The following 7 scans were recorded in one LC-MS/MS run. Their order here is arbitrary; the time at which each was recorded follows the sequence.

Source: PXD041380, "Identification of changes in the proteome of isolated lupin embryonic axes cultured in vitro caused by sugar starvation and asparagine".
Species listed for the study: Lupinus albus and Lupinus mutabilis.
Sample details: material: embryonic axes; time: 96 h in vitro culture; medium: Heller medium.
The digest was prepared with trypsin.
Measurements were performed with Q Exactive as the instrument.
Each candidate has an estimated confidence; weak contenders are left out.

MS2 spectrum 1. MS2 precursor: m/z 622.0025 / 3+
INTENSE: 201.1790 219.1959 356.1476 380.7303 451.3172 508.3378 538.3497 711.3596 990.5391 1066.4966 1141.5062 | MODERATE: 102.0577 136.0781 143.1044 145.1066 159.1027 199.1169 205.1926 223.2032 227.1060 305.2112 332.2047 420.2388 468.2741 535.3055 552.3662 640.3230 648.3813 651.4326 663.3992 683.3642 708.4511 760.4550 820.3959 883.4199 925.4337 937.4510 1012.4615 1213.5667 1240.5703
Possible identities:
* [+304.2054]-DYGAPEEFLSK[+304.2054] (very strong)
Explained peaks:
305.2112  cleaved tag
420.2388  b(1)
451.3172  y(1)
538.3497  y(2)
640.3230  b(3)
651.4326  y(3)
683.3642  a(4)
711.3596  b(4)
937.4510  b(6)
1066.4966  b(7)
1213.5667  b(8)
Elution time: 83.5 minutes

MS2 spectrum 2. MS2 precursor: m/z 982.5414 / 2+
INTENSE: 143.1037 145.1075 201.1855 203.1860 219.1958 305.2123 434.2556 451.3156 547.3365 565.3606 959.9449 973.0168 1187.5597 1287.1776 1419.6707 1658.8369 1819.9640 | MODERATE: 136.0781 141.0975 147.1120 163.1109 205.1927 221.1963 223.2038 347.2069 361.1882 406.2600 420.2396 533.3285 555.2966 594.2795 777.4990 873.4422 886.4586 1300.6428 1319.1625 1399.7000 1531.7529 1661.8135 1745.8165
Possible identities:
* [+304.2054]-EVSHEWDLVNK[+304.2054] (very strong)
Explained peaks:
305.2123  cleaved tag
406.2600  a(1)
434.2556  b(1)
451.3156  y(1)
533.3285  b(2)
565.3606  y(2)
594.2795  b(7)(2+)
777.4990  y(4)
886.4586  b(5)
1187.5597  b(7)
1300.6428  b(8)
1399.7000  b(9)
Elution time: 66.4 minutes

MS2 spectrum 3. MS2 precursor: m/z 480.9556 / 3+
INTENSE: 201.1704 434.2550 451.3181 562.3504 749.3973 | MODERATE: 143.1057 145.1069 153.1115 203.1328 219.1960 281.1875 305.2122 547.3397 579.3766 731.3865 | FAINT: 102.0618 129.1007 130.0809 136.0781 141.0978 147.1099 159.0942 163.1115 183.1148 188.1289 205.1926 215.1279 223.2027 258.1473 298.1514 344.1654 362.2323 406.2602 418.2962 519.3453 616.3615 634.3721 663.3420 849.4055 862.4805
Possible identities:
* [+304.2054]-ELSDLQK[+304.2054] (very strong)
Explained peaks:
305.2122  cleaved tag
406.2602  a(1)
434.2550  b(1)
451.3181  y(1)
519.3453  a(2)
547.3397  b(2)
562.3504  y(2)-17
579.3766  y(2)
616.3615  b(3)-18
634.3721  b(3)
731.3865  b(4)-18
749.3973  b(4)
862.4805  b(5)
Elution time: 48.8 minutes

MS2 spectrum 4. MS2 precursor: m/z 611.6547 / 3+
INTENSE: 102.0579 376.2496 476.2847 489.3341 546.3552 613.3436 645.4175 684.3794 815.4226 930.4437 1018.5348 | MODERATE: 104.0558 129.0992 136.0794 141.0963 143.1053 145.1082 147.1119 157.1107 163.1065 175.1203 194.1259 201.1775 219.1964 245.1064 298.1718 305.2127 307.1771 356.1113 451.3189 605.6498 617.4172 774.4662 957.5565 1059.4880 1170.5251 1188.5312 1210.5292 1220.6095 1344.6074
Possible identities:
* [+304.2054]-ALGVEEDMAHTSIR (very strong)
Explained peaks:
104.0558  imm M
175.1203  y(1)
298.1718  y(5)-18(2+)
305.2127  cleaved tag
307.1771  y(5)(2+)
376.2496  b(1)
476.2847  y(4)
489.3341  b(2)
546.3552  b(3)
605.6498  precursor-18(3+)
613.3436  y(5)
645.4175  b(4)
684.3794  y(6)
774.4662  b(5)
815.4226  y(7)
930.4437  y(8)
1018.5348  b(7)
1059.4880  y(9)
1170.5251  y(10)-18
1188.5312  y(10)
1220.6095  b(9)
1344.6074  y(12)
Elution time: 72.3 minutes

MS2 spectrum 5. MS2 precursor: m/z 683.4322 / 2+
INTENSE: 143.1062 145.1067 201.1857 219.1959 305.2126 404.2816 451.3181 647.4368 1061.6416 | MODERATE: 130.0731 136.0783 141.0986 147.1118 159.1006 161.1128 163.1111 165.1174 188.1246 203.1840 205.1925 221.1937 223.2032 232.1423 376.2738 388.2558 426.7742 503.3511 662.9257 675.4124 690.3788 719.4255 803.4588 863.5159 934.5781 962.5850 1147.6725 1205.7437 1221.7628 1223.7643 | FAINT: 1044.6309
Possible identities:
* [+304.2054]-VVSEPVK[+304.2054] (very strong)
Explained peaks:
305.2126  cleaved tag
404.2816  b(1)
451.3181  y(1)
503.3511  b(2)
647.4368  y(3)
719.4255  b(4)
863.5159  y(5)
962.5850  y(6)
Elution time: 35.7 minutes

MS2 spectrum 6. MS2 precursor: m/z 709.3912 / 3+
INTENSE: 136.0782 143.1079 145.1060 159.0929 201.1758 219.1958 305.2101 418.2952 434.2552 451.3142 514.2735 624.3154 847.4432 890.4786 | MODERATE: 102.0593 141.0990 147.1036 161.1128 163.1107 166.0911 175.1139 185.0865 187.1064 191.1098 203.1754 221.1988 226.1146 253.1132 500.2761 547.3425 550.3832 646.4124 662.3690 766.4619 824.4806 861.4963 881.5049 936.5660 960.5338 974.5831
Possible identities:
* [+304.2054]-ILDEDHYGLTDVK[+304.2054] (very strong)
Explained peaks:
136.0782  imm Y
305.2101  cleaved tag
418.2952  b(1)
451.3142  y(1)
514.2735  b(6)(2+)
550.3832  y(2)
624.3154  b(8)(2+)
646.4124  b(3)
766.4619  y(4)
890.4786  b(5)
936.5660  y(6)
Elution time: 85.4 minutes

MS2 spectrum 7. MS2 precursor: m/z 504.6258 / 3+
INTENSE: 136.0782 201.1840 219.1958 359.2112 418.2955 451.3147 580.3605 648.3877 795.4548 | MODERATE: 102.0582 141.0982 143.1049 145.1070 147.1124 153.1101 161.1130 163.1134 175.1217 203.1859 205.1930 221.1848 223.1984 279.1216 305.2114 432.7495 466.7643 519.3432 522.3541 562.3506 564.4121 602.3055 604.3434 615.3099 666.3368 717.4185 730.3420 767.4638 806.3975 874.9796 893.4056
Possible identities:
* [+304.2054]-LTEFHEK[+304.2054] (very strong)
Explained peaks:
305.2114  cleaved tag
359.2112  y(3)(2+)
418.2955  b(1)
432.7495  y(4)(2+)
451.3147  y(1)
466.7643  b(5)(2+)
519.3432  b(2)
562.3506  y(2)-18
580.3605  y(2)
648.3877  b(3)
717.4185  y(3)
767.4638  a(4)
795.4548  b(4)
Elution time: 40.4 minutes